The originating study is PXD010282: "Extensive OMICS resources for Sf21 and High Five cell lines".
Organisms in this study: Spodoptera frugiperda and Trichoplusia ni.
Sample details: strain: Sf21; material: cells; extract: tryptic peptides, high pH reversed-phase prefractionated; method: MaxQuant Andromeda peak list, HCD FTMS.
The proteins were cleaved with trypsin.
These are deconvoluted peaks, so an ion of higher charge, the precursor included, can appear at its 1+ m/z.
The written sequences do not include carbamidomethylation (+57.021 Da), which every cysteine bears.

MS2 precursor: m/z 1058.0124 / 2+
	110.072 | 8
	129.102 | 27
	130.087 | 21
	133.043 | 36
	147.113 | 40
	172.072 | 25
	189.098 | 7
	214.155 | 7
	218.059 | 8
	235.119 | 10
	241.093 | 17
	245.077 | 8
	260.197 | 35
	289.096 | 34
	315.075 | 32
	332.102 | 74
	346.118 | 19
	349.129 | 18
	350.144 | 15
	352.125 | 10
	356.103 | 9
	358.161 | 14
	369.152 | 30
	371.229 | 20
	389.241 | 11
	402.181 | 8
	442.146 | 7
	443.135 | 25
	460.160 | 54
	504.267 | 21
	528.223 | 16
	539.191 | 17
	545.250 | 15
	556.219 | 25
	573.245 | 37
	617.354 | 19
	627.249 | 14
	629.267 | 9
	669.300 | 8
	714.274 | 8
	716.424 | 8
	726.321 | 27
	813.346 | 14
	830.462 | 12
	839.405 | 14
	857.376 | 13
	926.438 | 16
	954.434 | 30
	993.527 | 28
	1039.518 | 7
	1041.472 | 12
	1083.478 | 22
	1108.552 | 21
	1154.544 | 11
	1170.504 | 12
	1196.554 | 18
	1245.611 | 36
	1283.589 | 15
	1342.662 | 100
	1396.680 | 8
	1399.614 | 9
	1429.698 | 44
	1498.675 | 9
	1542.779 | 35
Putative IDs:
- NGCQILSPHDYNVLDEIK (0.99)
Calculated mass: 2114.0103 Da; Matched intensity: 75%; Backbone bonds with an ion: 16 of 17; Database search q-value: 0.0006
Annotation: {"immonium H": 110.072, "y1-H2O": 129.102, "y1-NH3": 130.087, "immonium C(cam)": 133.043, "y1": 147.113, "b2": 172.072, "int. GC": 218.059, "int. PH": 235.119, "int. DE": 245.077, "y2": 260.197, "int. CQ": 289.096, "b3-NH3": 315.075, "b3": 332.102, "int. GCQ": 346.118, "int. PHD": 350.144, "int. LDE": 358.161, "y3-H2O": 371.229, "y3": 389.241, "int. CQI": 402.181, "b4-H2O": 442.146, "b4-NH3": 443.135, "b4": 460.160, "y4": 504.267, "a5": 545.250, "b5-NH3": 556.219, "b5": 573.245, "y5": 617.354, "int. PHDYN": 627.249, "b6-NH3": 669.300, "y6": 716.424, "int. PHDYNV": 726.321, "y7": 830.462, "y8": 993.527, "y9": 1108.552, "y10": 1245.611, "y11": 1342.662, "b12": 1399.614, "y12": 1429.698, "b13": 1498.675, "y13": 1542.779}